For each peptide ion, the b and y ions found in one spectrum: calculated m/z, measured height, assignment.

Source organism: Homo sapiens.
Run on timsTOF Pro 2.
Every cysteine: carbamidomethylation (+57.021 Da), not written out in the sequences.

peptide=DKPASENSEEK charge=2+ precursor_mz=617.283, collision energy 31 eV
244.129 79 b2
276.155 43 y2
405.198 100 y3
412.219 62 b4
492.230 96 y4
499.251 21 b5
606.273 94 y5
628.294 55 b6
742.337 43 b7
822.348 49 y7
893.385 91 y8
990.437 77 y9

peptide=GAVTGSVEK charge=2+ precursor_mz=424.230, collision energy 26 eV
228.134 90 b3
375.224 71 y3
386.203 43 b5
462.256 80 y4
473.235 92 b6
519.277 69 y5
620.325 87 y6
719.393 100 y7

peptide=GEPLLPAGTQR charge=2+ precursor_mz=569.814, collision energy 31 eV
284.124 15 b3
397.208 17 b4
461.247 3 y4
510.292 15 b5
532.284 15 y5
629.337 100 y6
742.421 14 y7
855.505 6 y8
952.557 8 y9

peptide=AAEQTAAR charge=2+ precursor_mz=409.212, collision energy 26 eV
272.124 46 b3
317.193 71 y3
418.241 47 y4
546.299 51 y5
572.267 25 b6
675.342 100 y6
746.379 11 y7

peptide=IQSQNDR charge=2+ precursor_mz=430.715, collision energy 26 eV
242.150 6 b2
290.146 25 y2
329.182 19 b3
404.189 17 y3
532.247 27 y4
619.279 100 y5
747.338 38 y6

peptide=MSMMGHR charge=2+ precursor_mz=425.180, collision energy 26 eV
350.120 11 b3
369.199 24 y3
481.161 4 b4
500.240 60 y4
631.280 100 y5

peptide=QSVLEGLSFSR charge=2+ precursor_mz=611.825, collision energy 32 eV
216.098 13 b2
315.166 13 b3
409.219 14 y3
428.250 22 b4
496.251 45 y4
557.293 14 b5
609.336 15 y5
614.314 7 b6
666.357 100 y6
795.400 24 y7
908.484 27 y8
1007.552 20 y9
1094.584 15 y10

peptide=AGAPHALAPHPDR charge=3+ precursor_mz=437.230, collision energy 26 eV
262.632 54 y4²⁺
346.677 95 y6²⁺
387.199 100 y3
438.738 43 y8²⁺
462.246 68 b10²⁺
505.252 45 b6
507.267 66 y9²⁺
524.258 61 y4
555.794 63 y10²⁺
591.312 54 y11²⁺
618.336 67 b7
621.310 50 y5
689.373 67 b8
692.347 62 y6
805.432 29 y7
876.469 33 y8
1013.528 29 y9

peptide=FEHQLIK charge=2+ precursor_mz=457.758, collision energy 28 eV
260.197 28 y2
277.118 34 b2
373.281 20 y3
414.177 29 b3
501.340 52 y4
542.236 100 b4
638.398 85 y5
655.320 61 b5
767.441 37 y6
768.404 21 b6